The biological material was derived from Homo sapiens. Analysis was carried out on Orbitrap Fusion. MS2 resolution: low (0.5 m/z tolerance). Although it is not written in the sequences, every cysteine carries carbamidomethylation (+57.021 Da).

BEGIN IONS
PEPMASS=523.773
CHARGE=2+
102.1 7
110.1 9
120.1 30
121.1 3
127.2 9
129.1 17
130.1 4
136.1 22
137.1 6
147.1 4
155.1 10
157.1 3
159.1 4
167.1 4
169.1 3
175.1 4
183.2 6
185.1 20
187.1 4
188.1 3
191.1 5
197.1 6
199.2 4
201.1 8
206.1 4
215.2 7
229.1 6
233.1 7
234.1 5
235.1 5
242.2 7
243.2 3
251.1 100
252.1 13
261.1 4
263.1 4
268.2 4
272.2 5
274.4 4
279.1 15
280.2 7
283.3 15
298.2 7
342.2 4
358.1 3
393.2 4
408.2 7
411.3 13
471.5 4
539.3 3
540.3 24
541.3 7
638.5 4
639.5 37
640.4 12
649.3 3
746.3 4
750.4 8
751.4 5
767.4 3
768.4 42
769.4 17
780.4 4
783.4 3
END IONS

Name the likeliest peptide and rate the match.
DYEVELLR[+10.0083] [99%]

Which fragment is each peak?
immonium Y (136.1); y1-H2O (167.1); y1 (185.1); a2 (251.1); b2-H2O (261.1); b2 (279.1); y2 (298.2); b3 (408.2); y3 (411.3); y4 (540.3); y4 iso1 (541.3); y5 (639.5); y5 iso1 (640.4); y6-H2O (750.4); y6 (768.4); y6 iso1 (769.4)

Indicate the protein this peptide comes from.
Nucleolar transcription factor 1 (UBTF, P17480), residues 353 to 360.